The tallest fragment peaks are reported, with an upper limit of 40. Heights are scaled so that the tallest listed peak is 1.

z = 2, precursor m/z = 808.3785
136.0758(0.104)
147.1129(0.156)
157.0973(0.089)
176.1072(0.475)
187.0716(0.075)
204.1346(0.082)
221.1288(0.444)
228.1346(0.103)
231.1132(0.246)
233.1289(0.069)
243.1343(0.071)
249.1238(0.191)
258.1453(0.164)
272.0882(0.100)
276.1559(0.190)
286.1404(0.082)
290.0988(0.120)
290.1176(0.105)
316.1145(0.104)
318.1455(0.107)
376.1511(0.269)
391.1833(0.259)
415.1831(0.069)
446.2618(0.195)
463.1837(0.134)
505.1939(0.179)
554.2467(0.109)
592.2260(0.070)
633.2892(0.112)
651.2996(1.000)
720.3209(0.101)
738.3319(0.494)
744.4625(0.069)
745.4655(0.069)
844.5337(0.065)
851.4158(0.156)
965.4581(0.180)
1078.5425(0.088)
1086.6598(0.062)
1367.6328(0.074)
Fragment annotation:
* 136.0758 = imm Y
* 147.1129 = y(1)
* 221.1288 = a(2)
* 228.1346 = LN internal
* 231.1132 = b(2)-H2O
* 249.1238 = b(2)
* 258.1453 = y(2)-H2O
* 272.0882 = SSD-H2O internal
* 276.1559 = y(2)
* 290.0988 = SSD internal
* 318.1455 = b(3)-H2O
* 376.1511 = PYD internal
* 391.1833 = y(3)
* 463.1837 = SPYD internal
* 505.1939 = PYDE internal
* 554.2467 = y(4)
* 633.2892 = b(6)-H2O
* 651.2996 = b(6)
* 720.3209 = y(6)-H2O
* 738.3319 = y(6)
* 851.4158 = y(7)
* 965.4581 = b(9)
* 1078.5425 = y(9)
* 1367.6328 = y(12)
Best match: FTSSDLNLSPYDEK
Reliability: 99%
Mods: none
Formula: C71H106N16O27
Theoretical neutral mass: 1614.7413 Da
Explained intensity: 74%
Bonds covered: 10 of 13
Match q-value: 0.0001
Stretches of unproven order: F1-T2, S3-D5

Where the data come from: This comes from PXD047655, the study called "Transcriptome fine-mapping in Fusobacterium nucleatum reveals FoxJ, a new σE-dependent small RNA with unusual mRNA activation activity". The sample was prepared from Fusobacterium nucleatum subsp. nucleatum ATCC 23726. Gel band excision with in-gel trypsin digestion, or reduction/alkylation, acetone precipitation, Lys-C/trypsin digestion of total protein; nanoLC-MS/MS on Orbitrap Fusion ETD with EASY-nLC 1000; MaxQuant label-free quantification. Sample details: strain: ATCC 23726; material: cells; genome: NZ_CP028109.1. Proteins were digested with trypsin. Acquisition details: instrument Orbitrap Fusion, fragmentation HCD.